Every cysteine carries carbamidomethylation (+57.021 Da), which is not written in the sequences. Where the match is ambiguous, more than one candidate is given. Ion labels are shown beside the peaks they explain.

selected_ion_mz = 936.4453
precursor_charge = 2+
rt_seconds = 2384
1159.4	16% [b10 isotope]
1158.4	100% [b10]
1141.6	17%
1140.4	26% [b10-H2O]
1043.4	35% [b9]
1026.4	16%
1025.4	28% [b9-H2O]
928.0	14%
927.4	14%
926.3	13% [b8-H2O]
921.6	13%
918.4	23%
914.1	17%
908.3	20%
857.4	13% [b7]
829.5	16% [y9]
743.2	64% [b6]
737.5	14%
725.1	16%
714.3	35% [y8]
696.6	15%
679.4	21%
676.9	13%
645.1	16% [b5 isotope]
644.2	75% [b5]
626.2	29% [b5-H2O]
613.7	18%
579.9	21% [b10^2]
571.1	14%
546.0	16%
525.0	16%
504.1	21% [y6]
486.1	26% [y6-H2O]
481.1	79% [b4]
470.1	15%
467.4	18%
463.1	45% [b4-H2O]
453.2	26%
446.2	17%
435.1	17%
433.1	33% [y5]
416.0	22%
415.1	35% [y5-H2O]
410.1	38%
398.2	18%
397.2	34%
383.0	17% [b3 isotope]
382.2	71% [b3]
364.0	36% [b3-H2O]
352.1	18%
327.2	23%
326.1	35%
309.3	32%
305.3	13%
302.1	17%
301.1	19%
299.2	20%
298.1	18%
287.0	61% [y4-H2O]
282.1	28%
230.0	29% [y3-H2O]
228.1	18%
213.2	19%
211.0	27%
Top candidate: EDHVYVNSVDPLAQGGTA (prob. 99%)
Modified residues: none; Monoisotopic mass: 1870.8697 Da; Error: +3.4 ppm; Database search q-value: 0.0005; Protein: Iron-uptake system-binding protein (feuA, P40409); Neutral mass: 1870.876 Da

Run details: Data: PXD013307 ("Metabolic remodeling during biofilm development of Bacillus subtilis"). The sample under study is from Bacillus subtilis subsp. subtilis NCIB 3610 = ATCC 6051 = DSM 10. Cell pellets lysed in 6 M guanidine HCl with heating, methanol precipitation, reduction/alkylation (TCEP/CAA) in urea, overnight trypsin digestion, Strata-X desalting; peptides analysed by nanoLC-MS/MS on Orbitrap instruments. Recorded for this sample: strain: NCIB 3610; material: pellicle biofilm cells; time: 32 h. Enzymatic digestion was performed using trypsin. The data were collected using HCD fragmentation. Fragment masses are of low resolution, good to about 0.5 m/z.